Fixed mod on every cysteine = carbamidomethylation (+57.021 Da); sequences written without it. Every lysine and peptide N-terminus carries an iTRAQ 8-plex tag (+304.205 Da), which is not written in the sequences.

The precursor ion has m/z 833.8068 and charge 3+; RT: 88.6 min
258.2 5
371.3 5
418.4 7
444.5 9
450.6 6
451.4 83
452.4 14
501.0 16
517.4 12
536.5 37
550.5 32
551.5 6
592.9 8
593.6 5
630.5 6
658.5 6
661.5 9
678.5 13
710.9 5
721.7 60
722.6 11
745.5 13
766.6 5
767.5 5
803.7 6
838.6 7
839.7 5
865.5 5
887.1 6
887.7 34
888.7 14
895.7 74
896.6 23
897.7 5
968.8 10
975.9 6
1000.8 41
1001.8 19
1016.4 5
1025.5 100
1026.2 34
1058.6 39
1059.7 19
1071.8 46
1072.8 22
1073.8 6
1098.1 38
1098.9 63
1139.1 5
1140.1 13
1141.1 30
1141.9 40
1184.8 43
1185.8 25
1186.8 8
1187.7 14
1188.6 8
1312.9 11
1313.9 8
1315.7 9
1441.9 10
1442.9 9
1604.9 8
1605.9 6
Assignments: 451.4: y1, 550.5: y2, 678.5: y3, 838.6: y4, 895.7: y5, 1058.6: y6, 1187.7: y7, 1315.7: y8, 658.5: y8++, 418.4: b1, 517.4: b2, 630.5: b3, 745.5: b4, 887.7: b6, 444.5: b6++, 1000.8: b7, 501.0: b7++, 1071.8: b8, 536.5: b8++, 1184.8: b9, 592.9: b9++, 1312.9: b10, 1441.9: b11, 721.7: b11++, 1604.9: b12, 975.9: b15++, 1025.5: b16++, 661.5: y3-NH3, 452.4: y1 iso1, 551.5: y2 iso1, 839.7: y4 iso1, 888.7: b6 iso1, 896.6: y5 iso1, 1001.8: b7 iso1, 1059.7: y6 iso1, 1072.8: b8 iso1, 1185.8: b9 iso1, 1188.6: y7 iso1, 1313.9: b10 iso1, 1442.9: b11 iso1, 1605.9: b12 iso1
Assignment: LVLDAALALQEYGCQVK (0.99)
Modifications: only the fixed ones; Bond coverage: 15 of 16; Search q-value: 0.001; Order taken from the database: none

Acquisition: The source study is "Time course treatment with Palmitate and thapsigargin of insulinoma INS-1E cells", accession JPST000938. The origin of the sample is Rattus rattus. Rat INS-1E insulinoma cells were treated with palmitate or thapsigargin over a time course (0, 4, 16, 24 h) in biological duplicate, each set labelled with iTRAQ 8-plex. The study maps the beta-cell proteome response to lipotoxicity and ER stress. The sample: material: INS-1E insulinoma cells; strain: INS-1E. Protein digestion was performed with trypsin. Instrument and fragmentation method: LTQ Orbitrap Velos, CID. Expect fragment mass errors of up to 0.5 m/z.